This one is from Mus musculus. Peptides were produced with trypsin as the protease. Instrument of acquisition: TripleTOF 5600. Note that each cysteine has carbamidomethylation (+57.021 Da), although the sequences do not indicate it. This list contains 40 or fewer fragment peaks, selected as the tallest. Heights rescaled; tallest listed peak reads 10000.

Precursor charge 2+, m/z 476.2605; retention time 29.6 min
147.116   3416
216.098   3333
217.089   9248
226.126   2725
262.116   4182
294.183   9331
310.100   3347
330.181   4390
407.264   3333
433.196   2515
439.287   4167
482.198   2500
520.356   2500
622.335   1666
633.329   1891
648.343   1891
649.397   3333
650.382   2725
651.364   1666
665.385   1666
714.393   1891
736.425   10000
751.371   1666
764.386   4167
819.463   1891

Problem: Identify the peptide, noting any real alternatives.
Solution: NTSELLFK (confidence 0.99)

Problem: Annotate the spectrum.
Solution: 147.116 is y1+ | 216.098 is b2+ | 294.183 is y2+ | 407.264 is y3+ | 520.356 is y4+ | 649.397 is y5+ | 736.425 is y6+ | 819.463 is y7-H2O+

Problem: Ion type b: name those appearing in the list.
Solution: b2.

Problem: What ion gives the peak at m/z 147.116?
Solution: mz=147.116; ion=y1+; description=the last residue (K), charge 1+